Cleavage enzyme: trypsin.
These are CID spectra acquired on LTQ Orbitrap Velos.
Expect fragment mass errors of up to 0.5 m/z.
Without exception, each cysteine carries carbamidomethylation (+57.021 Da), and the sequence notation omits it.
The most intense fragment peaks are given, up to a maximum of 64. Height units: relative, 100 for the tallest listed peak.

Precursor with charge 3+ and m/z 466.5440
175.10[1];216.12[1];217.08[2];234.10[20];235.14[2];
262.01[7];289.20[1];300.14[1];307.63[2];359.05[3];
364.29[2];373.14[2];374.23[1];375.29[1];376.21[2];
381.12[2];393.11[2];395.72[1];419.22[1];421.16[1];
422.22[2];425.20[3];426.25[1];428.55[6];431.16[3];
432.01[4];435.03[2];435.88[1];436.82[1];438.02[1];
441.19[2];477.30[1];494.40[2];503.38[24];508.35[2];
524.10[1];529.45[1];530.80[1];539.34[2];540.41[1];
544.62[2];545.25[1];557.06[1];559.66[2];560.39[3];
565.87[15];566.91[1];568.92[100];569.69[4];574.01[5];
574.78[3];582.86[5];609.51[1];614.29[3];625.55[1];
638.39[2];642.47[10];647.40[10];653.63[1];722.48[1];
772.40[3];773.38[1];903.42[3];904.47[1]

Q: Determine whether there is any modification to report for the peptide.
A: None to report.

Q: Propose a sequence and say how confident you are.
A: NFMDYIHQDSK [0.99]

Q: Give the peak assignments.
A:
m/z 217.08: y2-NH3
m/z 234.10: y2
m/z 262.01: b2
m/z 307.63: y5^2
m/z 503.38: y8^2
m/z 568.92: y9^2
m/z 582.86: b9^2
m/z 614.29: y5
m/z 642.47: y10^2
m/z 903.42: b7-H2O
m/z 904.47: b7-H2O isotope

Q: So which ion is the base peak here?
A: The peak at m/z 568.92 is assigned to y9^2, which represents the last 9 residues (MDYIHQDSK), charge 2+.

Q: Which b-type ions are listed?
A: b2 and b9.

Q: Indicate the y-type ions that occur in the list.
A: y2, y5, y8, y9 and y10.

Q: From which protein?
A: Ribose ABC transporter (rbsC, Q601Q5, Mesomycoplasma hyopneumoniae), residues 157 to 167.